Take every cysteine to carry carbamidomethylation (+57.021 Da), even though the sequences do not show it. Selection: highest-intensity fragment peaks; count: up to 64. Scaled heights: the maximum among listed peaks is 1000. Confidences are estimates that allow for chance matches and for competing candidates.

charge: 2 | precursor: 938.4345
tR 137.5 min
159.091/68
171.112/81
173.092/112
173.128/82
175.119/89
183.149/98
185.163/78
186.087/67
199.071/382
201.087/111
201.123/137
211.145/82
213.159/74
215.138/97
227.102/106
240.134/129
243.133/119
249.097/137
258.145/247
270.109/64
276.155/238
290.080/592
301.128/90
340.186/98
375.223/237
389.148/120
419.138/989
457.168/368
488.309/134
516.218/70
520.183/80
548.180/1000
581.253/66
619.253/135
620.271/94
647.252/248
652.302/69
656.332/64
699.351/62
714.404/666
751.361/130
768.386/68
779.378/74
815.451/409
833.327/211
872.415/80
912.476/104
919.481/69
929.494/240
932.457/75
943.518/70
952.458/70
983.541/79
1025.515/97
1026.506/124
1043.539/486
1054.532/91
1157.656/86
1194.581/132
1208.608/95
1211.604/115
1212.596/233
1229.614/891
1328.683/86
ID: [Gln->pyro-Glu]-QFCEVWNNTPELVEK
Reliability: confident
Modified residues: cyclisation to pyroglutamate on the N-terminus; Elemental formula: C84H122N20O27S; Monoisotopic mass: 1874.8509 Da; Bonds covered: 10 of 14; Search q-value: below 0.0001; Neutral mass: 1874.854 Da; Order not fixed by the main ion series: Q1-C3, P10-E11, E14-K15
Matched peaks: 159.091 is imm W, 185.163 is LV-CO internal, 213.159 is LV internal, 215.138 is EL-CO internal, 227.102 is PE internal, 243.133 is EL internal, 258.145 is y2-H2O, 276.155 is y2, 290.080 is CE internal, 301.128 is WN internal, 340.186 is PEL internal, 375.223 is y3, 389.148 is CEV internal, 419.138 is b3, 488.309 is y4, 516.218 is WNNT internal, 520.183 is a4, 548.180 is b4, 619.253 is a5, 647.252 is b5, 656.332 is y11-NH3(2+), 714.404 is y6, 815.451 is y7, 833.327 is b6, 929.494 is y8, 1026.506 is y9-NH3, 1043.539 is y9, 1211.604 is y10-H2O, 1212.596 is y10-NH3, 1229.614 is y10, 1328.683 is y11

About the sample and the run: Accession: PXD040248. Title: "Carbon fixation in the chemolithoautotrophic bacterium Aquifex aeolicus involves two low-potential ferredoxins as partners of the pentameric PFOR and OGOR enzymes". Taxonomy: Aquifex aeolicus. Conditions of this sample: strain: VF5; material: cells; medium: SME mineral medium with H2/CO2 and thiosulfate; time: late exponential phase; extract: soluble fraction. enzyme=trypsin. Acquisition details: instrument Q Exactive, fragmentation HCD.